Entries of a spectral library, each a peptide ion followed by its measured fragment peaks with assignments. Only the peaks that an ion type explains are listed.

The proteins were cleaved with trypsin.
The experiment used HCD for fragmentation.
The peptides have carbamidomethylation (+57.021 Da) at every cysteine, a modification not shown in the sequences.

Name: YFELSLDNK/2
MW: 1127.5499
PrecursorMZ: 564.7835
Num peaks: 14
120.081 45 imm. F
129.103 17 y1-H2O
136.076 100 imm. Y
147.113 6 y1
261.157 16 y2
283.145 59 a2
311.140 12 b2
376.182 8 y3
489.270 9 y4
576.302 13 y5
689.393 11 y6
800.415 6 y7-H2O
818.431 19 y7
965.496 13 y8
Estimated probability: 0.99

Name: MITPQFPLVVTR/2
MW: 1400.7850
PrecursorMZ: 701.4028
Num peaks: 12
175.120 14 y1
217.138 71 a2
245.132 36 b2
346.177 12 b3
373.189 13 internal PQF
528.816 32 y9^2+
579.340 18 y10^2+
684.446 100 y6
831.512 53 y7
959.570 20 y8
1056.626 96 y9
1157.676 30 y10
Estimated probability: 0.99